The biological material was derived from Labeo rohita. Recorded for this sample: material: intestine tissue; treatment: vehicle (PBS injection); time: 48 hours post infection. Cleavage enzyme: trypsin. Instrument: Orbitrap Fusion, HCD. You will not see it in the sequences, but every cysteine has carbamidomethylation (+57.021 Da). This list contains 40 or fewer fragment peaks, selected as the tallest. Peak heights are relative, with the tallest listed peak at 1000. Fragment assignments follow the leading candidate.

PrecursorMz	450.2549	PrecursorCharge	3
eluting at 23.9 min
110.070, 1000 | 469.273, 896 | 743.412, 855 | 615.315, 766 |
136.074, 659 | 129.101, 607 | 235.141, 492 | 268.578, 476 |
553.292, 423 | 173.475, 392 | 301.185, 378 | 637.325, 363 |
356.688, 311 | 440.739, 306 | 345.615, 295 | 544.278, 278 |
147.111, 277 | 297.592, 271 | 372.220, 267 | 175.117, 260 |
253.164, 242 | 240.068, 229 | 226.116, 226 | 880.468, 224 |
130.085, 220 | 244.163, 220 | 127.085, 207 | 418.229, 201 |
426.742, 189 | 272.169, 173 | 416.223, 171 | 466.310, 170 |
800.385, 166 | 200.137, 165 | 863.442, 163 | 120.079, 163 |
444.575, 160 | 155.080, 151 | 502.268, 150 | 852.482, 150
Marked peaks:
  110.070 immonium H
  127.085 b2-NH3 2+
  129.101 y1-H2O
  130.085 y1-NH3
  136.074 immonium Y
  147.111 y1
  155.080 int. GP
  175.117 b3-H2O 2+
  226.116 int. PAG
  235.141 y5 2+
  244.163 y2
  253.164 b2-NH3
  301.185 y3
  372.220 y4
  440.739 b7 2+
  444.575 prec-NH3 3+
  466.310 b4
  469.273 y5
  553.292 b10 2+
  743.412 b6
  863.442 b7-NH3
  880.468 b7
Putative IDs:
1. LRPVYNHPAGPK, probability 0.99
Formula: C62H97N19O15 | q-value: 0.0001